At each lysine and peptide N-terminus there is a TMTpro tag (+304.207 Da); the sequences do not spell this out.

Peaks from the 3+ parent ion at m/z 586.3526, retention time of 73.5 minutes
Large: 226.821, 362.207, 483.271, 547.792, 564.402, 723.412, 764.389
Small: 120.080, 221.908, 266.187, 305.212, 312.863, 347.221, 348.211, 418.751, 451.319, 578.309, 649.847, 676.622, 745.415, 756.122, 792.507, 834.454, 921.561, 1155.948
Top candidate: ALD(-h2o)HIEEVIK
Confidence: 85%
Calculated mass: 1756.0380 Da
Precursor error: -1.2 ppm
Species: Bdellovibrio bacteriovorus
Residues the ladder does not order: A1-H4
Explained peaks: y1 at 451.319, y2 at 564.402, y4 at 792.507, y5 at 921.561, b4 at 723.412, b4 2+ at 362.207, b5 2+ at 418.751, b6 2+ at 483.271, b7 2+ at 547.792, cleaved tag at 305.212

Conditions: The sample was digested using trypsin. Acquired on Orbitrap Fusion Lumos.